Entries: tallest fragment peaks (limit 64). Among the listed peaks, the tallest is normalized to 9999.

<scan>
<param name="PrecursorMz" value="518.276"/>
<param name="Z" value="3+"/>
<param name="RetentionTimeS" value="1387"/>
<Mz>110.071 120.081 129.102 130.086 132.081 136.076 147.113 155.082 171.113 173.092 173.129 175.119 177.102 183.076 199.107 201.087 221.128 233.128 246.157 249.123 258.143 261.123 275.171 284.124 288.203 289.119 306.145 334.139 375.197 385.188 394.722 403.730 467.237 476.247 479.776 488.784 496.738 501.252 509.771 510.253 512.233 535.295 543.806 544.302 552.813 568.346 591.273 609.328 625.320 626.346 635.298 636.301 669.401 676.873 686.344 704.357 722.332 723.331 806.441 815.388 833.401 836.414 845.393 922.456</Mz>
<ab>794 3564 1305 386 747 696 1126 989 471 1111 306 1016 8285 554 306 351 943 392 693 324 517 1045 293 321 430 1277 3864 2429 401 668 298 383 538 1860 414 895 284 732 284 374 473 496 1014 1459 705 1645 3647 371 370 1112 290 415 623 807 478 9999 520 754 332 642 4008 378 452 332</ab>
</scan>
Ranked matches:
* EATFQGLHTPPVQK, confident
Elemental formula: C70H109N19O21
Matched intensity: 26%
Backbone bonds with an ion: 8 of 13
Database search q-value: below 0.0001
Order not shown by the fragments: E1-A2, G6-L7, H8-T9, P10-V12
Fragment annotation:
mz,ion
110.071,Imm-H
120.081,Imm-F
129.102,y1-H2O
130.086,y1-NH3
147.113,y1
173.092,a2
183.076,b2-H2O
201.087,b2
258.143,y2-NH3
275.171,y2
284.124,b3-H2O
394.722,y7-H2O++
403.730,y7++
479.776,y9-H2O++
488.784,y9++
543.806,y10-H2O++
544.302,y10-NH3++
552.813,y10++
568.346,y5
626.346,y11++
676.873,y12++

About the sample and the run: organism=Scophthalmus maximus. The sample: material: liver lipid droplets; time: 48 hours post-injection; treatment: PBS injection (control). Digestion enzyme: trypsin. The mass spectrometer used was Q Exactive HF, with HCD as the fragmentation method.